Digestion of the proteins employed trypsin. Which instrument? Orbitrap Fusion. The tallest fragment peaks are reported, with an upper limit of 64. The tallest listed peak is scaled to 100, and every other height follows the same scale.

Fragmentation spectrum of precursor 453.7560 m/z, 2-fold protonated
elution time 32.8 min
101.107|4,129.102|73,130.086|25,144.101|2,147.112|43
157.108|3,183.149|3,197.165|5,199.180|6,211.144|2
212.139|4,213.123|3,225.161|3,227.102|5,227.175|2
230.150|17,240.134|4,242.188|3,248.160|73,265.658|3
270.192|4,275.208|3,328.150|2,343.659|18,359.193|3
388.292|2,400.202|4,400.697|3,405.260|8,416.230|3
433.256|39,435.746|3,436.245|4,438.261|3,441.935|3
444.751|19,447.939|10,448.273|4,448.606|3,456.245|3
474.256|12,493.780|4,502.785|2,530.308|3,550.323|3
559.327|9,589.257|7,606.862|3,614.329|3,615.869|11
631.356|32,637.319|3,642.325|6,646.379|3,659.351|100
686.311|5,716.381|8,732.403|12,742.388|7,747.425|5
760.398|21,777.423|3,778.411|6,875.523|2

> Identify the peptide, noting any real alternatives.
RLYPETK (prob. 99%)

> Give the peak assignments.
imm. K at 101.107, y1-18 at 129.102, y1-17 at 130.086, y1 at 147.112, internal PE at 227.102, y2-18 at 230.150, y2 at 248.160, b4^2 at 265.658, b2 at 270.192, internal PET at 328.150, y3-18 at 359.193, a3 at 405.260, b3-17 at 416.230, b3 at 433.256, precursor-18^2 at 444.751, y4-18 at 456.245, y4 at 474.256, b4 at 530.308, a5 at 631.356, y5 at 637.319, b5-17 at 642.325, b5 at 659.351, a6 at 732.403, b6-18 at 742.388, b6 at 760.398